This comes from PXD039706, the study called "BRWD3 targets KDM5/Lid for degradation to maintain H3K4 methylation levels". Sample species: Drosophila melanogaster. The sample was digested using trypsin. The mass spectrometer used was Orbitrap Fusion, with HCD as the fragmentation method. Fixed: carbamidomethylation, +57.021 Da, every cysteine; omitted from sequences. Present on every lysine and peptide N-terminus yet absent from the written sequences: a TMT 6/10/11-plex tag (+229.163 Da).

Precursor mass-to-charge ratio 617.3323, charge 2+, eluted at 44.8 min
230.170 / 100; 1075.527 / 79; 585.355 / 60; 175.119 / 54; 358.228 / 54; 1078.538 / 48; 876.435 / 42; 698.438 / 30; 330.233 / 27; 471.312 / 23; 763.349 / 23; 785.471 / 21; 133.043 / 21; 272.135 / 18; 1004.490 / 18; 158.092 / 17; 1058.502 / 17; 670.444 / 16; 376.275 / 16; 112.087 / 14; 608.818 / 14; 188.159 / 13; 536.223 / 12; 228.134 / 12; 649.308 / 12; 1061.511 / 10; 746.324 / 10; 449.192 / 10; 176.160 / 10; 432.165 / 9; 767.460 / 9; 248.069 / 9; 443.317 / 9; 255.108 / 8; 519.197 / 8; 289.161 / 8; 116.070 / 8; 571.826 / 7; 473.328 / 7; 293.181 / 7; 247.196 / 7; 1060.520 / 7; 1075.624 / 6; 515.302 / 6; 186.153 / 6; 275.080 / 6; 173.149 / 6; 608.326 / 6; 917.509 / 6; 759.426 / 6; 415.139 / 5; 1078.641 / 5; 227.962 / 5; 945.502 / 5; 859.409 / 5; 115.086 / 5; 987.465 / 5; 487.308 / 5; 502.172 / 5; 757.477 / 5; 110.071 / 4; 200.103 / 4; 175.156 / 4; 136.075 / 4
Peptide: QLNLSCNR (99%)
Modified residues: only the fixed ones; Formula: C47[13C]4H89N16[15N]O16S; Theoretical neutral mass: 1232.6498 Da; Precursor mass error: +0.2 ppm; Intensity explained: 66%; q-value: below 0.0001; Protein: Protein flightless-1 (fliI, Q24020); Residues: 340-347; Stretches of unproven order: none
Assignments:
175.119 → y1
289.161 → y2
449.192 → y3
536.223 → y4
649.308 → y5
763.349 → y6
876.435 → y7
358.228 → b1
471.312 → b2
585.355 → b3
698.438 → b4
785.471 → b5
945.502 → b6
158.092 → y1-NH3
272.135 → y2-NH3
432.165 → y3-NH3
519.197 → y4-NH3
746.324 → y6-NH3
859.409 → y7-NH3
767.460 → b5-H2O
330.233 → a1
443.317 → a2
670.444 → a4
757.477 → a5
917.509 → a6
608.326 → parent-H2O++
608.818 → parent-NH3++
228.134 → internal LN
248.069 → internal SC
275.080 → internal CN
112.087 → immonium R-NH3
133.043 → immonium C(cam)
230.170 → intact tag